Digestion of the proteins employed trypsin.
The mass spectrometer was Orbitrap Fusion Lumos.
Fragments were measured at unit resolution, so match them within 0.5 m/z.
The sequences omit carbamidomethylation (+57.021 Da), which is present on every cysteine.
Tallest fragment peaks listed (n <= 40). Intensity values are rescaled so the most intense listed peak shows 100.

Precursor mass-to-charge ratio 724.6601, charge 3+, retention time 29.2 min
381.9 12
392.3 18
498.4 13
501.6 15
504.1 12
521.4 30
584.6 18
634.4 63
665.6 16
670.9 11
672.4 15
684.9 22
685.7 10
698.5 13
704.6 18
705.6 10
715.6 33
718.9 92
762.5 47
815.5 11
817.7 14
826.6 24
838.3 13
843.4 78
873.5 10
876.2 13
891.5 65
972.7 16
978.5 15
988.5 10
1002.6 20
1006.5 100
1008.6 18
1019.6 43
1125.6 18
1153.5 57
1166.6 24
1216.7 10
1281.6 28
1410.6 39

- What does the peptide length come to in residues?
  Its length is 17 residues.

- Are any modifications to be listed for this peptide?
  Negative.

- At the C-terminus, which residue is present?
  Arginine, R.

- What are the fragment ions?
  392.3: y3 +GCR, 521.4: y4 +E, 634.4: y5 +L, 762.5: y6 +K, 381.9: y6++, 891.5: y7 +E, 1019.6: y8 +Q, 1166.6: y9 +F, 665.6: y10++ +Y, 838.3: y13++ +SEE, 1008.6: y16++ +PED, 498.4: b4, 843.4: b7 +SEE, 1006.5: b8 +Y, 504.1: b8++, 1153.5: b9 +F, 1281.6: b10 +Q, 1410.6: b11 +E, 826.6: b13++ +KL, 873.5: y7-H2O, 1002.6: y8-NH3, 501.6: y8-H2O++, 988.5: b8-H2O, 817.7: b13-H2O++, 718.9: precursor-H2O+++

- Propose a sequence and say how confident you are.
  RPEDSEEYFQEKLEGCR
Conf.: confident

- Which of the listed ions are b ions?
  b4, b7, b8, b9, b10, b11 and b13.

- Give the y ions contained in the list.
  y3, y4, y5, y6, y7, y8, y9, y10, y13 and y16.